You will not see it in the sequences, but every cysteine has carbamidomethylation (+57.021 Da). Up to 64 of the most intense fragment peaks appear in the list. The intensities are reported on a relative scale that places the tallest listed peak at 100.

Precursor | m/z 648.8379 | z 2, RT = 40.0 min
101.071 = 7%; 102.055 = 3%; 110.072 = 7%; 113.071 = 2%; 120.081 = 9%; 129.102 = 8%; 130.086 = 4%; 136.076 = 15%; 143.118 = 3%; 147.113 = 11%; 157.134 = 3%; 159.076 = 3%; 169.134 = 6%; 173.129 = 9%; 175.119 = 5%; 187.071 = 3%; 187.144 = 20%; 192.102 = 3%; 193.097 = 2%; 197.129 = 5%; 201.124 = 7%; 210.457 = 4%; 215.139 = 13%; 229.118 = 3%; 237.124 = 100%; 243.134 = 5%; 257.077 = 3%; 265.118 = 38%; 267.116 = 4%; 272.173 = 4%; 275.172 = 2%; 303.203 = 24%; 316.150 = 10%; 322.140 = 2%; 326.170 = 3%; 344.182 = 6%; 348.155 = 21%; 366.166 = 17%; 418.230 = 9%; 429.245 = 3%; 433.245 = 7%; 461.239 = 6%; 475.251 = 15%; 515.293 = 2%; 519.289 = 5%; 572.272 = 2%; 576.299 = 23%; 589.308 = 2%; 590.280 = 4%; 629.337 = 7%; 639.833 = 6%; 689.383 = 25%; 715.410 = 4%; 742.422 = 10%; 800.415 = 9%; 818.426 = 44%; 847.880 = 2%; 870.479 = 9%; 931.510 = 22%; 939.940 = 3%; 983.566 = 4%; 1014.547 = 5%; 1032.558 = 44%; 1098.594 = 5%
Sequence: TYTIELTGN[Deamidated]GVK
Chance of being right: 99%
Modified residues: deamidation on N9
Formula: C57H93N13O21
Error: +0.3 ppm
Share of listed intensity explained: 76%
Backbone bonds with an ion: 9 of 11
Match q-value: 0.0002
Protein: Acetolactate synthase small subunit (ilvH, Q0KCU3)
Residues: 119-130
Taxon: Cupriavidus necator
Neutral mass: 1295.661 Da
Residues the ladder does not order: T1-Y2, G10-V11
Marked peaks:
ion	m/z
y1 +K	147.113
y3 +GV	303.203
y4 +N[Deamidated]	418.230
y5 +G	475.251
y6 +T	576.299
y7 +L	689.383
y8 +E	818.426
y9 +I	931.510
y10 +T	1032.558
b2 +TY	265.118
b3 +T	366.166
y1-18	129.102
y1-17	130.086
y8-18	800.415
y10-18	1014.547
y11-18(2+)	589.308
b3-18	348.155
b4-18	461.239
b5-18	590.280
a2	237.124
prec-18(2+)	639.833
int TG	159.076
int TI-28	187.144
int TI-18	197.129
int TI	215.139
int IE	243.134
int TIE-18	326.170
int TIE	344.182
E immonium	102.055
Y immonium	136.076

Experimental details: The sample under study is from Cupriavidus necator H16. Conditions of this sample: strain: H16 (DSM 428); genome: GCA_000009285.2; material: whole cells; setting: chemostat steady state; medium: minimal medium, ammonium limitation (fructose carbon source); dilution rate: 0.25 per hour. Enzyme used for proteolysis: trypsin. Spectra were recorded on Q Exactive HF using HCD fragmentation.